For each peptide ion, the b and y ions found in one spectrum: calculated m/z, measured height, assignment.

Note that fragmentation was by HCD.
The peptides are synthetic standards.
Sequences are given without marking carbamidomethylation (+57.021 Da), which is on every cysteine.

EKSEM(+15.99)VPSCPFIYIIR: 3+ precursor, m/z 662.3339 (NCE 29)
175.12	7	y1
288.20	5	y2
401.29	12	y3
409.19	3	b7^2
452.71	1	b8^2
461.28	39	y7^2
532.72	2	b9^2
541.30	10	y8^2
564.35	58	y4
621.25	5	b5
633.34	17	y10^2
677.43	48	y5
720.32	27	b6
817.38	2	b7
824.50	23	y6
904.41	8	b8
921.56	100	y7
1064.44	14	b9
1081.59	8	y8
1168.62	5	y9
1265.67	4	y10
1308.56	2	b11

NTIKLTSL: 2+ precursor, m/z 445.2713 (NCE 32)
132.10	68	y1
216.10	44	b2
219.13	100	y2
285.68	2	b5^2
320.18	7	y3
329.18	25	b3
433.27	2	y4
457.28	14	b4
570.36	9	b5
671.41	9	b6
758.44	13	b7

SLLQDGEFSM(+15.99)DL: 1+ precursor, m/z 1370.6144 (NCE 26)
201.12	17	b2
314.21	25	b3
394.16	56	y3
442.27	28	b4
481.20	66	y4
557.29	30	b5
628.26	92	y5
743.36	100	b7
757.31	14	y6
814.33	55	y7
890.43	82	b8
929.36	65	y8
977.46	44	b9
1057.41	77	y9
1124.49	18	b10
1170.50	78	y10
1239.52	32	b11

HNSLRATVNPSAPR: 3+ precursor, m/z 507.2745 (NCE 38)
175.12	14	y1
252.11	22	b2
264.15	13	y5^2
272.17	13	y2
304.67	4	b5^2
339.14	2	b3
343.21	8	y3
390.71	13	b7^2
430.24	18	y4
440.24	5	b8^2
452.23	1	b4
497.26	16	b9^2
527.29	49	y5
534.80	3	y10^2
545.79	1	b10^2
589.31	1	b11^2
591.34	4	y11^2
608.33	2	b5
634.86	42	y12^2
641.34	18	y6
691.88	100	y13^2
740.40	6	y7
780.41	4	b7
841.45	6	y8
879.48	3	b8
912.49	10	y9
993.52	6	b9